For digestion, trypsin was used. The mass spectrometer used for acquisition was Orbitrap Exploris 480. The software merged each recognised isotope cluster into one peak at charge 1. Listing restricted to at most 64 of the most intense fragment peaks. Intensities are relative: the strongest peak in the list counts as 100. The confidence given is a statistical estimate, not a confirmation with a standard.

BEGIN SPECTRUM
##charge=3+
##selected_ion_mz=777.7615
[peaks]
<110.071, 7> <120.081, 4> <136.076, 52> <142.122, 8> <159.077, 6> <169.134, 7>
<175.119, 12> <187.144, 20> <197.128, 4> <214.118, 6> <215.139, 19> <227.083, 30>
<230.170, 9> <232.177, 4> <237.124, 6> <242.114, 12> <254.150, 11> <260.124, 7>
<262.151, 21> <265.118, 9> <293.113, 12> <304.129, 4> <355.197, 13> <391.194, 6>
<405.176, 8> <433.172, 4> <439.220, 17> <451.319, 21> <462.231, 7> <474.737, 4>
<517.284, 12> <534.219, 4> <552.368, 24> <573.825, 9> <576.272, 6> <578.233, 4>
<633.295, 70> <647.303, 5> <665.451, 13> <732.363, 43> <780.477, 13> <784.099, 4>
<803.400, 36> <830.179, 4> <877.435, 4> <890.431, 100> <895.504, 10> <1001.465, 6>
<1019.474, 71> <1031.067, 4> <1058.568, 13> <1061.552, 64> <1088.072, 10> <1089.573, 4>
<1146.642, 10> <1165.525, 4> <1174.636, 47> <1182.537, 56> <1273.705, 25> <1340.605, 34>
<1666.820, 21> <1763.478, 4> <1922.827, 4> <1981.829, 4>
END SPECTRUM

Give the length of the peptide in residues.
A total of 15 residues.

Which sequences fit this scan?
[TMTpro]-DRGEDALIVYDDLTK[TMTpro]
Estimated probability: 99%
Alternative assignments: n/a

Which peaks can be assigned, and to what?
136.076 is Imm-Y, 439.220 is b5(2+), 451.319 is y1, 474.737 is b6(2+), 552.368 is y2, 665.451 is y3, 780.477 is y4, 877.435 is b5, 895.504 is y5, 1058.568 is y6, 1061.552 is b7, 1146.642 is a8, 1174.636 is b8, 1273.705 is b9, 1666.820 is b12

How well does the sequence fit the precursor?
+0.5 ppm, based on a calculated m/z of 777.7611.